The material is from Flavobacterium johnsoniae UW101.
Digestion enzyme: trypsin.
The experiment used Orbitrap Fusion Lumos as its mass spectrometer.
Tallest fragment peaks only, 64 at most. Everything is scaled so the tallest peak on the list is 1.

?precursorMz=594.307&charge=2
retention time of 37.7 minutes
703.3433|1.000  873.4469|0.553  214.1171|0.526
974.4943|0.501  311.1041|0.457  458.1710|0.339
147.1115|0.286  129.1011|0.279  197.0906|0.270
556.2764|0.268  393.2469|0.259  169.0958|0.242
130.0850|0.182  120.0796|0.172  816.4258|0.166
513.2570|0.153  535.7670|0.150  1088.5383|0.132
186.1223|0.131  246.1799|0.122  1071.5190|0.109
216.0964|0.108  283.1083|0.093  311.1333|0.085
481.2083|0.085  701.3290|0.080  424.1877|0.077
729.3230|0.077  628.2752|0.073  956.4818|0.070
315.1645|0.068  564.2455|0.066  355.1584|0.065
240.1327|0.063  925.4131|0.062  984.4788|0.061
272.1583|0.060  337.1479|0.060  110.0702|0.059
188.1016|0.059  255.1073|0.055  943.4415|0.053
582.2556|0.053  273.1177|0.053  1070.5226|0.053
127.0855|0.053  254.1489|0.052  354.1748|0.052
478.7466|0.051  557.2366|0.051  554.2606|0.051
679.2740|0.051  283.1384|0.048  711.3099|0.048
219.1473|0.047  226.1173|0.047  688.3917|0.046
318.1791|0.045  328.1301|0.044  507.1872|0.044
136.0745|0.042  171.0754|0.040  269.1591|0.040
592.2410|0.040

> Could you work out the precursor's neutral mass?
Multiplying (m/z − 1.00728) by 2 gives a neutral mass of 1186.599 Da.

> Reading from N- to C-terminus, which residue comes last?
It is lysine (K).

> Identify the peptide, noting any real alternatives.
VNTGIFM[Dioxidation]FVK (90%)

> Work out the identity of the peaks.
{"703.34": "y5", "873.45": "y7", "214.12": "b2", "974.49": "y8", "311.10": "int(FM[Dioxidation])", "458.17": "int(FM[Dioxidation]F)", "147.11": "y1", "129.10": "y1-H2O", "197.09": "b2-NH3", "556.28": "y4", "393.25": "y3", "130.09": "y1-NH3", "120.08": "immonium F", "816.43": "y6", "535.77": "y9-H2O^2+", "1088.54": "y9", "186.12": "a2", "246.18": "y2", "1071.52": "y9-NH3", "216.10": "int(NT)", "283.11": "int(FM[Dioxidation]-CO)", "481.21": "int(GIFM[Dioxidation])", "424.19": "int(IFM[Dioxidation])", "956.48": "y8-H2O", "315.16": "b3", "355.16": "b4-NH3", "925.41": "b8-NH3", "272.16": "int(TGI)", "188.10": "int(NT-CO)", "255.11": "int(NTG-H2O)", "273.12": "int(NTG)", "1070.52": "y9-H2O", "254.15": "int(TGI-H2O)", "354.17": "b4-H2O", "478.75": "y8-H2O^2+", "557.24": "int(FM[Dioxidation]FV)", "318.18": "int(GIF)"}

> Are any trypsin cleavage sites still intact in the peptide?
Missed sites: 0.